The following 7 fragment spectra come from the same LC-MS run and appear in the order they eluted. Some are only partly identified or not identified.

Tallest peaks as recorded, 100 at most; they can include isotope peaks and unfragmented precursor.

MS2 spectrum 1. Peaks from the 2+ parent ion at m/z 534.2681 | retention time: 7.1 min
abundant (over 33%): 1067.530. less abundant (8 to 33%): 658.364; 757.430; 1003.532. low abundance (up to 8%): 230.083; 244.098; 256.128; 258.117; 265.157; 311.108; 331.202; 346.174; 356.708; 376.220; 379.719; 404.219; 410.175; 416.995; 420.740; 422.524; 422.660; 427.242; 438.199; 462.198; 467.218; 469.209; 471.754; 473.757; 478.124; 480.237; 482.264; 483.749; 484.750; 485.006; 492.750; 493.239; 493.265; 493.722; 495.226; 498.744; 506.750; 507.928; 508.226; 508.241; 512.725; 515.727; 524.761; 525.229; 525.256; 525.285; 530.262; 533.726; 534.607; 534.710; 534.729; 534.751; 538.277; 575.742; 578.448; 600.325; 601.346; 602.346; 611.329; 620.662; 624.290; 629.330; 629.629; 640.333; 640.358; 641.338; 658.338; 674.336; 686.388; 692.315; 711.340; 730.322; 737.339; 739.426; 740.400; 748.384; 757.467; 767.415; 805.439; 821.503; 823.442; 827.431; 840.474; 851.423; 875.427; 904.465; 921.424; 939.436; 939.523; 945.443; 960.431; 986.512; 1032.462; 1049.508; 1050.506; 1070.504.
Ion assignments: y(3)+ 331.202, y(5)+ 601.346, y(6)+ 658.364, y(7)+ 757.430, y(8)+ 904.465, b(2)+ 311.108, b(3)+ 410.175, b(6)+ 737.339, b(8)+ 921.424, y(6)-H2O+ 640.358, y(7)-H2O+ 739.426, y(7)-NH3+ 740.400, y(8)-CH4SO+ 840.474, b(3)-CH4SO+ 346.174, precursor-H2O++ 525.256, precursor+ 1067.530, int. VGNR 427.242, y(5)+ isotope 602.346
Proposed peptide: YM[Oxidation]VGNRPSK, probability 90%
Explained intensity: 67%; Backbone bonds with an ion: 6 of 8; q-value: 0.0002; Observed mass: 1066.522 Da

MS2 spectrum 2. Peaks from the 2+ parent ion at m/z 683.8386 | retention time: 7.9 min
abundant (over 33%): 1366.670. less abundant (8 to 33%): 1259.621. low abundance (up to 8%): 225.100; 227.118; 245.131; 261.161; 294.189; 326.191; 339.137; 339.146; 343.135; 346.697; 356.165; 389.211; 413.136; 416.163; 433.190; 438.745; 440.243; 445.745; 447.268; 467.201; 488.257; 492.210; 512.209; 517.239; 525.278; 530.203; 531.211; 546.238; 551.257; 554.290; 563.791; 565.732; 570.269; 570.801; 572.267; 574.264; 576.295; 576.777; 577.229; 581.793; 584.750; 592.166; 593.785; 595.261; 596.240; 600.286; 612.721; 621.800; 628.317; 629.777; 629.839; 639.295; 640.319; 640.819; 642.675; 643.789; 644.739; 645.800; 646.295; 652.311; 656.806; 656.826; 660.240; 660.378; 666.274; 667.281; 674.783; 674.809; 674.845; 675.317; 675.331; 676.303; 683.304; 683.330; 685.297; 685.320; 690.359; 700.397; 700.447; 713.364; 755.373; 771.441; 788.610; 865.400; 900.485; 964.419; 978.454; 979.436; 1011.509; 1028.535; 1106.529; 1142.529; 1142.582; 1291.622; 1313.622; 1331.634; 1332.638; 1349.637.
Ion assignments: y(2)+ 261.161, y(3)+ 389.211, y(6)+ 700.397, y(7)+ 771.441, y(8)+ 900.485, y(9)+ 1028.535, y(10)+ 1142.582, y(11)++ 640.319, b(2)+ 225.100, b(3)+ 339.146, b(4)+ 467.201, b(5)+ 596.240, b(6)+ 667.281, b(8)++ 433.190, b(9)+ 978.454, b(10)+ 1106.529, y(9)-NH3+ 1011.509, precursor-H2O++ 674.845, precursor-NH3++ 675.331, precursor+ 1366.670, y(11)++ isotope 640.819
Proposed peptide: SHNQEAPTLQNK, probability 90%
Explained intensity: 68%; Backbone bonds with an ion: 9 of 11; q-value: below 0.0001; Observed mass: 1365.663 Da

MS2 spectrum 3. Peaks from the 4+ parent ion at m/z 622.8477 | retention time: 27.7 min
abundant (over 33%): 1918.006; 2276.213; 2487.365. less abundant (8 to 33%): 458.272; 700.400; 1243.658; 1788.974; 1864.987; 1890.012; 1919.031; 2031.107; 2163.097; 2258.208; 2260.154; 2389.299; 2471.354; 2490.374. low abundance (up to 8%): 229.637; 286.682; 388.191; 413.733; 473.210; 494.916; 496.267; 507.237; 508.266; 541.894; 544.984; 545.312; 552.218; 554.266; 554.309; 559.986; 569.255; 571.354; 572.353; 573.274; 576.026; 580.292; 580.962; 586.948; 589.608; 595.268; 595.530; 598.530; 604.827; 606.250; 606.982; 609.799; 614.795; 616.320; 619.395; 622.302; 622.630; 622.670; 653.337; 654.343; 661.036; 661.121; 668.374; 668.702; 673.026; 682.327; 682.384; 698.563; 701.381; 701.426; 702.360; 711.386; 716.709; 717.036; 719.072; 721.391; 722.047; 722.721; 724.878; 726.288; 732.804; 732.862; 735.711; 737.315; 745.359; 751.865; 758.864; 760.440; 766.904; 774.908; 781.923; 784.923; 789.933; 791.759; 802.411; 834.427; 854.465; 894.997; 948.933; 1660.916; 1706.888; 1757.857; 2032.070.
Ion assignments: y(4)+ 458.272, y(4)++ 229.637, y(5)+ 571.354, y(6)+ 700.400, y(20)+ 2276.213, y(21)+ 2389.299, b(15)+ 1660.916, b(15)+++ 554.309, b(16)+ 1788.974, b(16)++ 894.997, b(17)+ 1918.006, b(18)+ 2031.107, y(6)-H2O+ 682.384, y(20)-H2O+ 2258.208, a(17)+ 1890.012, y(5)+ isotope 572.353
Proposed peptide: VILGAHNEKVREQSVQEIPVSR, probability 90%
Explained intensity: 47%; Backbone bonds with an ion: 6 of 21; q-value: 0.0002; Observed mass: 2487.362 Da

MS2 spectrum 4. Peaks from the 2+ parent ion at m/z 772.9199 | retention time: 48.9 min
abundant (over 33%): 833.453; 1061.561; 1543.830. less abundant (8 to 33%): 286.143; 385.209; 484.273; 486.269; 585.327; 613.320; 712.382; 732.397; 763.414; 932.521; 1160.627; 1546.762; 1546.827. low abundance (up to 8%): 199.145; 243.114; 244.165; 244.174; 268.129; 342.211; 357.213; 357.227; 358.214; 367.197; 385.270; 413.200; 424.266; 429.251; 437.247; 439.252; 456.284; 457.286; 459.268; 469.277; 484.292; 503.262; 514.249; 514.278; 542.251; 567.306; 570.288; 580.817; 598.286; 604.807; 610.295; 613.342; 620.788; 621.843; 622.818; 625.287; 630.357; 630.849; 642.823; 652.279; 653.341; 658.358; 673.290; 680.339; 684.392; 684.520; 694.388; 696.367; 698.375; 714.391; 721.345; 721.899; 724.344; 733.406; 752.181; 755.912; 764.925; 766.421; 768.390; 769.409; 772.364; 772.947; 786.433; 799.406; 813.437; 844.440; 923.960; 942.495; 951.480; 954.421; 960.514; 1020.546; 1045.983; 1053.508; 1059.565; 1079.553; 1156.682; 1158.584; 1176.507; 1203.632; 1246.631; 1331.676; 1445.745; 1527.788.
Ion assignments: y(2)+ 244.165, y(4)+ 429.251, y(5)+ 486.269, y(6)+ 585.327, y(7)+ 732.397, y(8)+ 833.453, y(9)+ 932.521, y(10)+ 1061.561, y(11)+ 1160.627, y(11)++ 580.817, y(12)++ 630.357, y(14)+ 1445.745, b(3)+ 286.143, b(4)+ 385.209, b(5)+ 484.273, b(6)+ 613.320, b(7)+ 712.382, b(8)+ 813.437, b(9)+ 960.514, b(10)+ 1059.565, y(12)-NH3++ 621.843, y(14)-H2O++ 714.391, b(3)-H2O+ 268.129, b(4)-H2O+ 367.197, b(7)-H2O+ 694.388, b(9)-H2O+ 942.495, a(4)+ 357.213, a(5)+ 456.284, a(7)+ 684.392, int. VV 199.145, y(7)+ isotope 733.406
Proposed peptide: VGEVVEVTFVGANPK, probability 99%
Explained intensity: 51%; Backbone bonds with an ion: 11 of 14; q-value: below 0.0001; Observed mass: 1543.825 Da

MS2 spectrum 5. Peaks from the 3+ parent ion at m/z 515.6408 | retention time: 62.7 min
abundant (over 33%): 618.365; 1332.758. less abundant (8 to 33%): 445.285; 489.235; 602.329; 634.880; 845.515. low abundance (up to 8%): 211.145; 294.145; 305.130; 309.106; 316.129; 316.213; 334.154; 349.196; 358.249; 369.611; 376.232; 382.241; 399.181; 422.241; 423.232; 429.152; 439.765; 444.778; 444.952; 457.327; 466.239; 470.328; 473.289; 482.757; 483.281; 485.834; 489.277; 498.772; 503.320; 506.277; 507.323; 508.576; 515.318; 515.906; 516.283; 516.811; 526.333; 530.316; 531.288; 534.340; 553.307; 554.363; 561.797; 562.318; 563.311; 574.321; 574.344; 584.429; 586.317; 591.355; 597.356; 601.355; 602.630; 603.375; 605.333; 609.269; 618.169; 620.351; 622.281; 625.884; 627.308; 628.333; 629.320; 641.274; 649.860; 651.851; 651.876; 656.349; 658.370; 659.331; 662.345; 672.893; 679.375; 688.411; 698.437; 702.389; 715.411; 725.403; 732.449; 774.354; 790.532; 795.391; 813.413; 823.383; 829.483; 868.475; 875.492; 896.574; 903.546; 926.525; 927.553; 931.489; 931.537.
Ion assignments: y(2)+ 294.145, y(3)+ 422.241, y(5)+ 618.365, y(11)+ 1332.758, b(8)+ 927.553, y(5)-CH4SO+ 554.363, y(9)-NH3++ 553.307, y(11)-NH3++ 658.370, int. PIYD 489.235
Proposed peptide: LVPIYDLIPVKM[Oxidation]K, probability 75%
Observed mass: 1543.901 Da

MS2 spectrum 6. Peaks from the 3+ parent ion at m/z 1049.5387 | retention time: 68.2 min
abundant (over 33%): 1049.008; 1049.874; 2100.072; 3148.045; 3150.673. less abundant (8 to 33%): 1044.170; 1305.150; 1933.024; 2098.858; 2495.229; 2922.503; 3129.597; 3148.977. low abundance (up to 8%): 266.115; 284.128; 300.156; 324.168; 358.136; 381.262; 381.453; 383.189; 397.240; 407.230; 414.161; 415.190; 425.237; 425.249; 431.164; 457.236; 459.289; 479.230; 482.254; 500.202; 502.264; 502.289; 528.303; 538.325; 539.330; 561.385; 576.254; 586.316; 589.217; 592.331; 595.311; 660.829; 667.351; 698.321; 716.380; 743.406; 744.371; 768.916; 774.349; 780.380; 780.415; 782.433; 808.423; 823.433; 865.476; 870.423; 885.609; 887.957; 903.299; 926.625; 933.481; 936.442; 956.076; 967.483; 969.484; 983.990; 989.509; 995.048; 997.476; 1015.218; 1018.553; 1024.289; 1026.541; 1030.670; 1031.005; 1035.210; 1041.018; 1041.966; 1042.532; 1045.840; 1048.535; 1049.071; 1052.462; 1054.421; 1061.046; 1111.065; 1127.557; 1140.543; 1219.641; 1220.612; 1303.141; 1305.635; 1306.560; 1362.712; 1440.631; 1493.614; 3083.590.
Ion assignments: y(4)+ 482.254, y(17)+ 1933.024, y(19)++ 1061.046, y(22)++ 1219.641, y(23)+ 2495.229, y(24)++ 1305.150, y(27)+ 2922.503, b(4)+ 425.237, b(5)+ 538.325, b(8)+ 780.415, b(10)+ 1026.541, y(7)-H2O+ 808.423, y(13)-NH3++ 716.380, b(4)-H2O+ 407.230
Proposed peptide: [Gln->pyro-Glu]-QLTVLNGAM[Oxidation]VSTPHYSPGLLIEKTDAYTK, probability 90%
Explained intensity: 11%; Backbone bonds with an ion: 9 of 28; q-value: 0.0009; Observed mass: 3145.594 Da

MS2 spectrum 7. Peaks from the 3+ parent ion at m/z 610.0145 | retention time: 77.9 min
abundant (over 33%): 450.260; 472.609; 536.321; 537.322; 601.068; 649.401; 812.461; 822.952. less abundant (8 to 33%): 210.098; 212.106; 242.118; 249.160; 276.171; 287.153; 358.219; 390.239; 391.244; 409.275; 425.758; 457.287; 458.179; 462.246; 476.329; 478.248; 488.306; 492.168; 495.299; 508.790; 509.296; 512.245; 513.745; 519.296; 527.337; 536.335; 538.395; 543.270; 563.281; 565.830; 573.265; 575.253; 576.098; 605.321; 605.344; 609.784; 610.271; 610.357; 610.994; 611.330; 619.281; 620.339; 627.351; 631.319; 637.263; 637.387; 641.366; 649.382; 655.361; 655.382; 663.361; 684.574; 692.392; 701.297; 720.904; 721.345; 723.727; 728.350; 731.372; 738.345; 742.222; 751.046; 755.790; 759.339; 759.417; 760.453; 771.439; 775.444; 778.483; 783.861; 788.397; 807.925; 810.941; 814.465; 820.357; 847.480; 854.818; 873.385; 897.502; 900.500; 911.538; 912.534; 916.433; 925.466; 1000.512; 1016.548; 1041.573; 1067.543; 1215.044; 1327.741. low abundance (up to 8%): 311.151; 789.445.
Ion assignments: y(2)+ 276.171, y(4)+ 536.321, y(5)+ 649.401, y(6)+ 812.461, y(7)+ 911.538, y(11)++ 663.361, b(3)+ 390.239, b(7)+ 789.445, y(4)-NH3+ 519.296, b(7)-H2O+ 771.439, b(8)-NH3+ 900.500, a(2)+ 249.160, b(3)+ isotope 391.244, y(7)+ isotope 912.534
Proposed peptide: LYLIQGTQVYIFLTR, probability 99%
Explained intensity: 20%; Backbone bonds with an ion: 8 of 14; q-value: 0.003; Observed mass: 1827.022 Da

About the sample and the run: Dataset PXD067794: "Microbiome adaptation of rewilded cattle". Source organism: Bos taurus. Protein digestion was performed with trypsin. Instrument = timsTOF Pro.